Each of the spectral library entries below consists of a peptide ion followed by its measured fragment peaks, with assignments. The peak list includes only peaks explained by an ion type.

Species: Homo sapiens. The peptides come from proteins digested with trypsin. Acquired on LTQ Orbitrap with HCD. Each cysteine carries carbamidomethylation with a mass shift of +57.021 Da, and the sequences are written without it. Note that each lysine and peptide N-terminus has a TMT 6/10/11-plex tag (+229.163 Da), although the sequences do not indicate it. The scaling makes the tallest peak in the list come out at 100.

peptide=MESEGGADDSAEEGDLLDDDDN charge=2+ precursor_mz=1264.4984
133.061 = 24.96 "y1"
230.170 = 23.49 "tag ion"
231.061 = 88.94 "y2-17"
248.088 = 20.27 "y2"
344.144 = 17.39 "int(LDD)"
346.088 = 64.63 "y3-17"
361.210 = 19.02 "b1"
461.115 = 54.86 "y4-17"
490.252 = 70.47 "b2"
577.285 = 25.90 "b3"
706.256 = 22.59 "y6"
706.327 = 95.37 "b4"
763.350 = 20.96 "b5"
820.366 = 56.90 "b6"
891.410 = 70.51 "b7"
1006.431 = 76.31 "b8"
1121.452 = 100.00 "b9"
1208.489 = 29.45 "b10"
1279.531 = 23.33 "b11"
1408.569 = 26.00 "b12"
Conf.: very high